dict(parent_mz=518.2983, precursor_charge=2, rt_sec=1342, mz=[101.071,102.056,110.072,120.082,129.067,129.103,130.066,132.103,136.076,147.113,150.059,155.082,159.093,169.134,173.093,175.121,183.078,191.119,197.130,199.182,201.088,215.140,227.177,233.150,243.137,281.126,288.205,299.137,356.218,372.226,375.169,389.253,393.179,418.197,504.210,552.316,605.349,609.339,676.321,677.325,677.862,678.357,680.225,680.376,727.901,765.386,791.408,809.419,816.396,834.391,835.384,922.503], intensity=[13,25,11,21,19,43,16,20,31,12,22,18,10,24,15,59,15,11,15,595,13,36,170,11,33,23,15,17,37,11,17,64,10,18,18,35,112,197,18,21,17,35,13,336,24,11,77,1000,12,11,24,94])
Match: LIEAGYTVR[+14.0157]
Reliability: 45%
Measured neutral mass: 1034.582 Da
Peak identities: y2 = 288.205 | y3 = 389.253 | y4 = 552.316 | y5 = 609.339 | y6 = 680.376 | y7 = 809.419 | y8 = 922.503 | b2 = 227.177 | b3 = 356.218 | y3-NH3 = 372.226 | y7-H2O = 791.408 | a2 = 199.182 | int(AG-CO) = 101.071 | int(AG) = 129.067 | int(EA-CO) = 173.093 | int(EA-H2O) = 183.078 | int(EA) = 201.088 | int(IE-CO) = 215.140 | int(IE) = 243.137 | int(AGYT) = 393.179 | imm E = 102.056 | imm Y = 136.076

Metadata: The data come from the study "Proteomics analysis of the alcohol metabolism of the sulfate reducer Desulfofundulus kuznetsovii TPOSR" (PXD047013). The sample analysed here came from Desulfofundulus sp. TPOSR. Proteolysis was carried out with trypsin. Mass spectrometer Orbitrap Exploris 480, fragmentation HCD.